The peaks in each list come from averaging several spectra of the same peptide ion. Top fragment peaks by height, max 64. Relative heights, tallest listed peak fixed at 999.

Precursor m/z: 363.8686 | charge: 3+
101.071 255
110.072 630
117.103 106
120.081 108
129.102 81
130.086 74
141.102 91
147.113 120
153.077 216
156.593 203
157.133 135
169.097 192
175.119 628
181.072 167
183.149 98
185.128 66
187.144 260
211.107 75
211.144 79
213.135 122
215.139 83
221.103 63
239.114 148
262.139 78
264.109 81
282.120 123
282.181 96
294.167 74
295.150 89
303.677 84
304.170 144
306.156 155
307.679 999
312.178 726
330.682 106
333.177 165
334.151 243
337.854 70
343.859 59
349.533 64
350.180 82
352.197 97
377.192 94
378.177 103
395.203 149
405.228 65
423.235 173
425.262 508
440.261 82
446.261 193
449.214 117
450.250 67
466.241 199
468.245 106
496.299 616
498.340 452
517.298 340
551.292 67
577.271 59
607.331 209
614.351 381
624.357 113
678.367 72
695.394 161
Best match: [+43.0058]-HTLAQALHR
Est. probability: 0.99
Also possible: n/a
Calculated mass: 1088.5839 Da; From protein: Asparagine--tRNA ligase (asnS, P0A8M0)
Ions assigned: 101.07 [Q immonium]; 110.07 [H immonium]; 153.08 [a1]; 156.59 [y2^2+]; 157.13 [internal-LA-CO]; 175.12 [y1]; 181.07 [b1]; 185.13 [internal-LA]; 187.14 [internal-TL-CO]; 213.14 [y3^2+]; 215.14 [internal-TL]; 264.11 [b2-H2O]; 282.12 [b2]; 294.17 [y2-H2O]; 295.15 [y2-NH3]; 304.17 [y5-NH3^2+]; 312.18 [y2]; 377.19 [b3-H2O]; 395.20 [b3]; 425.26 [y3]; 446.26 [y8-H2O^2+]; 450.25 [internal-QALH]; 466.24 [b4]; 496.30 [y4]; 577.27 [b5-NH3]; 607.33 [y5-NH3]; 624.36 [y5]; 678.37 [y6-NH3]; 695.39 [y6]

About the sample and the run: Sample from Escherichia coli. The experiment used HCD for fragmentation.